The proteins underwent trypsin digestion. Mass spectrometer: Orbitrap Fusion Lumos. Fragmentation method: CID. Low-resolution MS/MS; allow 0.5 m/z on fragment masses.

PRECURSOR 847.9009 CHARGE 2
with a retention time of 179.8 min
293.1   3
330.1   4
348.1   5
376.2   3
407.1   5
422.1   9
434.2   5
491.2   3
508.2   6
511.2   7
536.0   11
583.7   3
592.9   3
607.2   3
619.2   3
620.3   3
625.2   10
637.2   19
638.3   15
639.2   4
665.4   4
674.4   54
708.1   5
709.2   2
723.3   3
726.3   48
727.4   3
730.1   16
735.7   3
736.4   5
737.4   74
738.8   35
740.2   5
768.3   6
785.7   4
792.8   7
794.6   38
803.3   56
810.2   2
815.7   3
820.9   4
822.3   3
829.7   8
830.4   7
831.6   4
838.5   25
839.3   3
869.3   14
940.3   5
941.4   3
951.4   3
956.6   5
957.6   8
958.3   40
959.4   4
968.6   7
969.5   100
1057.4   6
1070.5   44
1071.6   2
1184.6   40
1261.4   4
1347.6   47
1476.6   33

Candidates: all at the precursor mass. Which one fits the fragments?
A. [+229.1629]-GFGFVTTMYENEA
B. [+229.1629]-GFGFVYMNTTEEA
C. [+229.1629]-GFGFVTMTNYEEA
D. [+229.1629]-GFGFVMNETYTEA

Candidate C: [+229.1629]-GFGFVTMTNYEEA. Matches among the b and y ions: 11 for A, 10 for B, 17 for C and 8 for D.

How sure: 99%
Interpreted peaks:
y(3): 348.1
y(4): 511.2
y(5): 625.2
y(6): 726.3
y(8): 958.3
y(9): 1057.4
y(11): 1261.4
b(2): 434.2
b(3): 491.2
b(4): 638.3
b(5): 737.4
b(6): 838.5
b(7): 969.5
b(8): 1070.5
b(9): 1184.6
b(10): 1347.6
b(11): 1476.6
y(3)-H2O: 330.1
y(5)-H2O: 607.2
y(8)-H2O: 940.3
b(7)-H2O: 951.4
b(4) iso1: 639.2
y(6) iso1: 727.4
y(8) iso1: 959.4
b(8) iso1: 1071.6